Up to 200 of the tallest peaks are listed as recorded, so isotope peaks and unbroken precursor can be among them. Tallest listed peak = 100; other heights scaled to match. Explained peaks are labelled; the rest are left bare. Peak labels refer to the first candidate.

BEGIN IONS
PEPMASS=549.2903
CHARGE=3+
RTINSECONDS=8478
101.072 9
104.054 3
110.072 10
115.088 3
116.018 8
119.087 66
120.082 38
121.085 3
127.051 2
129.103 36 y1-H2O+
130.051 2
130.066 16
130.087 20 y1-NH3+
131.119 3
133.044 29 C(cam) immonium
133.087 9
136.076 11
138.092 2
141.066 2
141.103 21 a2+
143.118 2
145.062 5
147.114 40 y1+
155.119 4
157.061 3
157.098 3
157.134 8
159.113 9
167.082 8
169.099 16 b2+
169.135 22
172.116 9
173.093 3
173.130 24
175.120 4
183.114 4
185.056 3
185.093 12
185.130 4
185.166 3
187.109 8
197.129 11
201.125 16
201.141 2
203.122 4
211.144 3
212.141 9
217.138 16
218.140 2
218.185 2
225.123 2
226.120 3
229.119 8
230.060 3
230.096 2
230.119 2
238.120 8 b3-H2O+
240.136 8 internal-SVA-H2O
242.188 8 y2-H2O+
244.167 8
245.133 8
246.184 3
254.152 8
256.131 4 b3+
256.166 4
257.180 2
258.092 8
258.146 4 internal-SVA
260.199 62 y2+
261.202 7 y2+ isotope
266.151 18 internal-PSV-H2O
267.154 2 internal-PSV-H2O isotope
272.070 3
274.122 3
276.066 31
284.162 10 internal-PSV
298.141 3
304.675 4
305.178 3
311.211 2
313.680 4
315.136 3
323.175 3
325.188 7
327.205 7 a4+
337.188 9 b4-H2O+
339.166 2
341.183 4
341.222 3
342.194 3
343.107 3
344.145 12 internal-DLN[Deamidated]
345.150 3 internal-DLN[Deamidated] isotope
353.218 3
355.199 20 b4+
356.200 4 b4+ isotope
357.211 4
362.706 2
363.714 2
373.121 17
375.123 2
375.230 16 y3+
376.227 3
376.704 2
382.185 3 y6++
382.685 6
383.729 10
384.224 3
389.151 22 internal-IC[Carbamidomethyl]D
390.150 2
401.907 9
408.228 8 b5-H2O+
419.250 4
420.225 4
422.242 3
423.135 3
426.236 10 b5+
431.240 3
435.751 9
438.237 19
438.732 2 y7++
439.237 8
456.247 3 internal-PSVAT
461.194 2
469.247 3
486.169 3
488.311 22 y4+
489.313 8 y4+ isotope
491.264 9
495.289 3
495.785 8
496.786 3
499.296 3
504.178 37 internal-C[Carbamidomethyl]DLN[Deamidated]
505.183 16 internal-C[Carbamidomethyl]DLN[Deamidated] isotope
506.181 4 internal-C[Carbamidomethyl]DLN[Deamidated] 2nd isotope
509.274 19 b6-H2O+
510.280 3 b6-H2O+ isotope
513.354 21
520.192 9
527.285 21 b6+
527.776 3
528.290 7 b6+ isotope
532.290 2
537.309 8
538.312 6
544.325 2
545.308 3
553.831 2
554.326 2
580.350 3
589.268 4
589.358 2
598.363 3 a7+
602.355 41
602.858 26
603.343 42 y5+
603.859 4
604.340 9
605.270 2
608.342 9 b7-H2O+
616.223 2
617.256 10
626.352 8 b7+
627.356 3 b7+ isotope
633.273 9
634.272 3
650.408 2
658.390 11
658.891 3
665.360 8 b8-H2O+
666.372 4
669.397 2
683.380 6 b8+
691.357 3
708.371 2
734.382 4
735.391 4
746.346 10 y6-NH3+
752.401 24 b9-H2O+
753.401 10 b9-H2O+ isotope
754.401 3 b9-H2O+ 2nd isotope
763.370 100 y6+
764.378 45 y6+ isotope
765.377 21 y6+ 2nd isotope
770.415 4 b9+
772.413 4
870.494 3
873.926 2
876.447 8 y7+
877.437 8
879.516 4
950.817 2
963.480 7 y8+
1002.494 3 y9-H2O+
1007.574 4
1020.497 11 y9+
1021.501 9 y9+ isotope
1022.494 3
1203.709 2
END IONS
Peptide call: APSVATVGSIC[Carbamidomethyl]DLN[Deamidated]LK (prob. 0.99)
Modified residues: carbamidomethylation on C11 and deamidation on N14
Theoretical neutral mass: 1644.8393 Da
Error: +5.9 ppm
Source protein: Filamin-B (FLNB, O75369)
Residues: 2105-2120
Order not shown by the fragments: A1-P2

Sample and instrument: Sample source (organism): Homo sapiens. Experimental condition: method: Q Exactive, LC-MS/MS. The proteins had been digested by trypsin. Ion dissociation was performed by HCD.